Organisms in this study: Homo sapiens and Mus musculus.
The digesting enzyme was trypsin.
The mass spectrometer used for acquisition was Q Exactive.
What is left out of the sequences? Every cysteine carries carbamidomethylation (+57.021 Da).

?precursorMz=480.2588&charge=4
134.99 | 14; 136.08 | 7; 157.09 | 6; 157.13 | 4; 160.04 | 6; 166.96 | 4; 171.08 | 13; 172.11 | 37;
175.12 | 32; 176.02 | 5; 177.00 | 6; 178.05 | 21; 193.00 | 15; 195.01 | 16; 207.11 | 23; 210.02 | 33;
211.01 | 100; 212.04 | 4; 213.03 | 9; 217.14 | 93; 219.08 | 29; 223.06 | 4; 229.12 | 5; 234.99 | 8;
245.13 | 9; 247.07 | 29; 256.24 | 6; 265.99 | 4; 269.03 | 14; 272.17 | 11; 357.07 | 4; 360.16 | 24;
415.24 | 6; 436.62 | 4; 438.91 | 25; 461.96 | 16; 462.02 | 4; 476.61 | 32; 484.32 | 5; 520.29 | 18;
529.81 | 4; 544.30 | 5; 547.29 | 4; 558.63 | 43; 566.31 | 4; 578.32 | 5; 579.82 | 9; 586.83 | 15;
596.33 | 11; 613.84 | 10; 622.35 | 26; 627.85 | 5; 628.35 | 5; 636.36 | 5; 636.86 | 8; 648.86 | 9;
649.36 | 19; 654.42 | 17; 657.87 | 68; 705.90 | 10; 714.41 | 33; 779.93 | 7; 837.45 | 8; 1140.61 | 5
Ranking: {"MIDMLAANSGRVTNLRR": "99%"}
Molecular formula: C78H140N28O24S2 | Precursor mass error: +1.3 ppm | Intensity explained: 55% | Precursor neutral mass: 1917.006 Da | Stretches of unproven order: S9-R16
Peak identities: y_1 = 175.12, a_2 = 217.14, int DM-CO = 219.08, int ID = 229.12, b_2 = 245.13, int DM = 247.07, b_3 = 360.16, y_11(3+) = 415.24, y_12(3+) = 438.91, y_13(3+) = 476.61, y_14(3+) = 520.29, y_9(2+) = 529.81, y_15(3+) = 558.63, y_10-NH3(2+) = 578.32, y_10(2+) = 586.83, y_16(3+) = 596.33, y_11-NH3(2+) = 613.84, y_11(2+) = 622.35, y_12-H2O(2+) = 648.86, y_12-NH3(2+) = 649.36, y_12(2+) = 657.87, y_13-NH3(2+) = 705.90, y_13(2+) = 714.41, y_14(2+) = 779.93, y_15(2+) = 837.45